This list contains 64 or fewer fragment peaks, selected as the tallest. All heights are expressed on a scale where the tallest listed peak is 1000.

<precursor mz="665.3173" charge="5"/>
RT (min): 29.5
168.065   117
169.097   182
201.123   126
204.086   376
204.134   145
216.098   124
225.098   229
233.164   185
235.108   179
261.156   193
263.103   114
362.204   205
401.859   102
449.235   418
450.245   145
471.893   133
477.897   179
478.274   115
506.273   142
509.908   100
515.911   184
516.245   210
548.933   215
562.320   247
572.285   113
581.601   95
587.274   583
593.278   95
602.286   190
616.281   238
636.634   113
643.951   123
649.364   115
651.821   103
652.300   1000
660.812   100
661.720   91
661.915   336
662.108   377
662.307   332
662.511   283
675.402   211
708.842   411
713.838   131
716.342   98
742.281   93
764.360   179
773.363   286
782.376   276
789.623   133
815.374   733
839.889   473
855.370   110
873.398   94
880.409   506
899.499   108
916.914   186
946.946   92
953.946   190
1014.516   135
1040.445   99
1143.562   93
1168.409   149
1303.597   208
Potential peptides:
- APSHIYGGHSSHVTNVDFLC[Carbamidomethyl]EDSHLISTGGK (99%)
PTMs: carbamidomethylation on C20 | Elemental formula: C143H216N42O48S | Theoretical neutral mass: 3321.5473 Da | Precursor error: +0.9 ppm | Share of listed intensity explained: 64% | Neutral mass: 3321.550 Da | Order not fixed by the main ion series: A1-P2, S3-I5, Y6-H12, V13-T14, S23-H24, G30-K31
Marked peaks: y12 2+ (652.300), b17 3+ (587.274), b17 2+ (880.409), y15 2+ (839.889), y5 (449.235), y13 2+ (708.842), parent-NH3 5+ (661.915), b15 2+ (773.363), y14 2+ (782.376), y6 (562.320), b12 2+ (616.281), internal SH (225.098), b16 3+ (548.933), y7 (675.402), b15 3+ isotope (516.245), y12 (1303.597), y4 (362.204), y3 (261.156), b18 2+ (953.946), b15 3+ (515.911), b2 (169.097), internal DF-CO (235.108), b14 3+ (477.897), b15-H2O 2+ (764.360), y2 (204.134), b5 (506.273), y10 (1014.516), internal VT (201.123), internal TN (216.098), a5 (478.274), internal DF (263.103), y11 2+ (572.285), y9 (899.499), b14 2+ (716.342), y11 (1143.562), parent-H2O 5+ (661.720)

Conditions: The protein sample was treated with trypsin for digestion. Fragmentation | HCD.